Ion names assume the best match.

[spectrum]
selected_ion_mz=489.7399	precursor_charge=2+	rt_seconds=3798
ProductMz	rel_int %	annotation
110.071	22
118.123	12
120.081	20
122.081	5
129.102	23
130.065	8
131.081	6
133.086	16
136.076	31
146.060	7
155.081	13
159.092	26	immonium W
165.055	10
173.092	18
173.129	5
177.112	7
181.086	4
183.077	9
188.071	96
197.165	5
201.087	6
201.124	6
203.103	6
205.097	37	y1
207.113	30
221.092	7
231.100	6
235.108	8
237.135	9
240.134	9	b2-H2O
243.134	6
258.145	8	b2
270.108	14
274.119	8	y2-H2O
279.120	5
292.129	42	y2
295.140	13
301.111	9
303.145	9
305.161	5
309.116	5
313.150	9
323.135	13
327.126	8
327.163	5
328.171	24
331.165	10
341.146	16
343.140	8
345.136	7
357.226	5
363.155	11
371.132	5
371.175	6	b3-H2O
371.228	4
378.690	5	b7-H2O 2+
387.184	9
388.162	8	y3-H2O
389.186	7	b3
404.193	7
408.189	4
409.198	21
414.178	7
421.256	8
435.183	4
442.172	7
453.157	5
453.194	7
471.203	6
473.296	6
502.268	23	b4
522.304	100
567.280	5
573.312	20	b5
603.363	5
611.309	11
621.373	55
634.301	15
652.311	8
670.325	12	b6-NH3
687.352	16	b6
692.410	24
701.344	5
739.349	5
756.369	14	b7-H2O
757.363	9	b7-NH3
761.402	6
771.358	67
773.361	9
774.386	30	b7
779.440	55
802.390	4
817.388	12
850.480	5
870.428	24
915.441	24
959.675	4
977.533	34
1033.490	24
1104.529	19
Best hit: KEMLANSW, probability 0.99
Mods: none; Precursor error: +1.2 ppm; Explained intensity: 19%; Bonds covered: 6 of 7; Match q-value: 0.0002; Protein: Kelch domain-containing protein 2 (KLHDC2, Q9Y2U9); Position in protein: 376-383; Species: Homo sapiens
Probably co-isolated: EASAVTVRF [z=2] - b2 201.087, y3 421.256, y4 522.304, y5 621.373, y6 692.410, y7 779.440, y8 850.480

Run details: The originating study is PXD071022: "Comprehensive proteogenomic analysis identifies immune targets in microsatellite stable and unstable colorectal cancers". The sample under study is from Homo sapiens. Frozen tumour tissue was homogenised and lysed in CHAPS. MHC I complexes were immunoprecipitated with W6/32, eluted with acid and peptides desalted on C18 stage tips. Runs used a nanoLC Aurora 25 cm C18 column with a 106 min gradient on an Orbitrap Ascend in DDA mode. Experimental condition: material: primary tumor tissue (sigmoid colon); clinical group: colon adenocarcinoma; extract: HLA class I peptides (W6/32 immunoprecipitation). Data were acquired on peptides that had not been treated with a protease. Acquired on Orbitrap Ascend.